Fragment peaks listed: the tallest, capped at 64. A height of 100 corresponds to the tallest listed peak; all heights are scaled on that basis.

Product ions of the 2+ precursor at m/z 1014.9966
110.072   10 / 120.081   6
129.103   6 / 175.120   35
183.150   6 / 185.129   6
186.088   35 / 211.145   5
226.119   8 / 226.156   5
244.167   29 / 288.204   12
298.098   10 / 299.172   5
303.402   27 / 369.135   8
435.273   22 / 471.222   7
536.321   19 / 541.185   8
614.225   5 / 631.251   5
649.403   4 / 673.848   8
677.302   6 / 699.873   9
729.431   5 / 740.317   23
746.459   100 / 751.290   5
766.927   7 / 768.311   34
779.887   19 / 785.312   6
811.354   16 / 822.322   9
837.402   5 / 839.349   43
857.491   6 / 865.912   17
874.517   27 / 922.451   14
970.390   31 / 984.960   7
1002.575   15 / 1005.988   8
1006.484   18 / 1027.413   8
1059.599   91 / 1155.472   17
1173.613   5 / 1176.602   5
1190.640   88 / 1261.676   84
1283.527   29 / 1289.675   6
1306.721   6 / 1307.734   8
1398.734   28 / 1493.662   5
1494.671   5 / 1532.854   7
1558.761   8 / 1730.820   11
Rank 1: ANIGDC[+57.0215]HAMGQQPLTFLR, probability 99%
PTMs: carbamidomethylation on C6; Calculated mass: 2027.9669 Da; Precursor mass error: +5.8 ppm; Explained intensity: 87%; Cleavages seen: 16 of 17; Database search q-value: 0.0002; Observed mass: 2027.979 Da
Peak assignments: y1 (175.12), y2 (288.20), y3 (435.27), y4 (536.32), y5 (649.40), y6 (746.46), y7 (874.52), y8 (1002.58), y9 (1059.60), y10 (1190.64), y11 (1261.68), y12 (1398.73), y12++ (699.87), y13 (1558.76), y13++ (779.89), y14++ (837.40), y15 (1730.82), y15++ (865.91), y16++ (922.45), b2 (186.09), b3 (299.17), b5 (471.22), b6 (631.25), b7 (768.31), b8 (839.35), b9 (970.39), b10 (1027.41), b11 (1155.47), b12 (1283.53), b14 (1493.66), y6-NH3 (729.43), y7-NH3 (857.49), y10-NH3 (1173.61), b6-NH3 (614.23), b7-NH3 (751.29), b8-NH3 (822.32), a7 (740.32), a8 (811.35), precursor-H2O++ (1005.99), precursor-NH3++ (1006.48), int(PL-CO) (183.15), int(PL) (211.15), int(QP) (226.12), int(C[+57.0215]H) (298.10), int(C[+57.0215]HA) (369.14), imm. H (110.07), imm. F (120.08), b14 M+1 (1494.67)

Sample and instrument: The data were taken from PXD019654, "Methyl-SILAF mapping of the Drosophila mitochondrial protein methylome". Organism of origin: Drosophila melanogaster. Protease used: trypsin. Fragmentation mode: HCD.